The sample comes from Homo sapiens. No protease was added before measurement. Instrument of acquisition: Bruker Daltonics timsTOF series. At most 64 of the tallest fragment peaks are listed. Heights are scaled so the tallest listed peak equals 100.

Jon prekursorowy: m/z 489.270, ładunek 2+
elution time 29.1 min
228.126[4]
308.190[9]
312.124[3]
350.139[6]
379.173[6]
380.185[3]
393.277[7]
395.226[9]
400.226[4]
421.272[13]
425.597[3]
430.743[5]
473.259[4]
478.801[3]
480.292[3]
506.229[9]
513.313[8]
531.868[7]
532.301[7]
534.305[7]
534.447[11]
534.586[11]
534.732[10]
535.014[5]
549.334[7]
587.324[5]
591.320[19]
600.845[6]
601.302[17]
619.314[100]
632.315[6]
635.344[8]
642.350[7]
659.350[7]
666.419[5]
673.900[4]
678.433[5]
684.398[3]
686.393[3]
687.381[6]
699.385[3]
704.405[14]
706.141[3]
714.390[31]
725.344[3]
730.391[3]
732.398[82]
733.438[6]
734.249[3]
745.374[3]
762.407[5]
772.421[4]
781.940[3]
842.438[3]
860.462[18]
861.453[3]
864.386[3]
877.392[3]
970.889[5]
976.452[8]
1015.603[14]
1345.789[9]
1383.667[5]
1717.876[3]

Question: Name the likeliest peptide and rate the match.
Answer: SHSPPLLQV, probability 99%

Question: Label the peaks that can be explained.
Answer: internal PPL at 308.190 | b3 at 312.124 | internal SPPL at 395.226 | internal PPLL at 421.272 | b8++ at 430.743 | b5 at 506.229 | internal PPLLQ at 549.334 | a6 at 591.320 | b6-H2O at 601.302 | b6 at 619.314 | y6 at 666.419 | a7 at 704.405 | b7-H2O at 714.390 | b7 at 732.398 | b8-H2O at 842.438 | b8 at 860.462 | b8 M+1 at 861.453

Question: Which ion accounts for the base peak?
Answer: m/z 619.314, ion b6, the first 6 residues (SHSPPL), charge 1+.